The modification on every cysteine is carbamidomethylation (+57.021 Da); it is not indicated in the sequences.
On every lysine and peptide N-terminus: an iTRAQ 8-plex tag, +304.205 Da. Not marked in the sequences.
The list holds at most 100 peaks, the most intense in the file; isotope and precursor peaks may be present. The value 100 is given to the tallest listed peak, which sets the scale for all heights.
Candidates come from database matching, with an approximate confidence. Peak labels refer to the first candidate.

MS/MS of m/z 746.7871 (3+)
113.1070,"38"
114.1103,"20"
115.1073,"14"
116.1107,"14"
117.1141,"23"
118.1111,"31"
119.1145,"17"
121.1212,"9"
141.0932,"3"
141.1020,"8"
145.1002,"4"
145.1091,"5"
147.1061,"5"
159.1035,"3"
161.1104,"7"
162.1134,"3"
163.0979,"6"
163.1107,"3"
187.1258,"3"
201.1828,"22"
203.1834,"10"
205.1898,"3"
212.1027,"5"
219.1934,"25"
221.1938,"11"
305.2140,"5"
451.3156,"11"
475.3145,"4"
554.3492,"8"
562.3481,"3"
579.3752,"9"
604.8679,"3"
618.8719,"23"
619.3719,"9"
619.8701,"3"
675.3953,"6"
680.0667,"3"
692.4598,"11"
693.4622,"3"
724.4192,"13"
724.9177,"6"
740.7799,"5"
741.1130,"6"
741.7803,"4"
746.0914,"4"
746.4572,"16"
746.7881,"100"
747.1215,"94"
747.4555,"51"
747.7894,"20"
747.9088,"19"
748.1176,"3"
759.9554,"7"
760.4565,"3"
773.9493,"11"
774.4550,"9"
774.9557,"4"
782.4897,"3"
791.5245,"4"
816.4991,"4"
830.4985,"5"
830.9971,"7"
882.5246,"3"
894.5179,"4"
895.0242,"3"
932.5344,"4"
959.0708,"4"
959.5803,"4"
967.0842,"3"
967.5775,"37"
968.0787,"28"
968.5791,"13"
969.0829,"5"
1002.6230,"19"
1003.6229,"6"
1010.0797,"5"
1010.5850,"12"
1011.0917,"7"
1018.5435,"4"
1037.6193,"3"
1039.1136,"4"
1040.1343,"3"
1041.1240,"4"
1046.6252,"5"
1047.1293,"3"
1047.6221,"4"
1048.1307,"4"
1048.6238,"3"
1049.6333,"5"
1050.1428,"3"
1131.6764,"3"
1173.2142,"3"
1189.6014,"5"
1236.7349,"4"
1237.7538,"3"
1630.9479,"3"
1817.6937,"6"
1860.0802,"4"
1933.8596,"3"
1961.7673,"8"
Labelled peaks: {"113.1070": "reporter ion", "114.1103": "reporter ion", "115.1073": "reporter ion", "116.1107": "reporter ion", "117.1141": "reporter ion", "118.1111": "reporter ion", "119.1145": "reporter ion", "121.1212": "reporter ion", "305.2140": "intact tag", "451.3156": "y1", "475.3145": "b2", "554.3492": "b5 2+", "562.3481": "y2-NH3", "579.3752": "y2", "618.8719": "b6 2+", "619.3719": "b6 2+ iso1", "619.8701": "b6 2+ iso2", "675.3953": "b4", "692.4598": "y3", "693.4622": "y3 iso1", "724.4192": "b8 2+", "724.9177": "b8 2+ iso1", "740.7799": "p-H2O 3+", "741.1130": "p-H2O 3+ iso1", "746.7881": "p 3+", "747.1215": "p 3+ iso1", "747.4555": "p 3+ iso2", "747.7894": "p 3+ iso3", "773.9493": "b9 2+", "774.4550": "b9 2+ iso1", "774.9557": "b9 2+ iso2", "782.4897": "y8 2+", "791.5245": "y4", "830.4985": "b10 2+", "830.9971": "b10 2+ iso1", "882.5246": "y10 2+", "894.5179": "b11 2+", "895.0242": "b11 2+ iso1", "1002.6230": "y6", "1003.6229": "y6 iso1", "1131.6764": "y7", "1236.7349": "b6", "1237.7538": "b6 iso1", "1860.0802": "y11-NH3"}
Putative peptide: GLAEKEPNVIQK (0.99)
Mods: only the fixed ones | Explained intensity: 62% | Backbone bonds with an ion: 8 of 11 | Precursor neutral mass: 2237.339 Da | Order not shown by the fragments: G1-L2, A3-E4, P7-N8

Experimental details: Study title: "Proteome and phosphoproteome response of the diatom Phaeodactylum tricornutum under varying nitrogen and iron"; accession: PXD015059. This sample is of Phaeodactylum tricornutum origin. Conditions of this sample: material: cells; fraction: fraction 3. Acquisition instrument: LTQ Orbitrap Velos.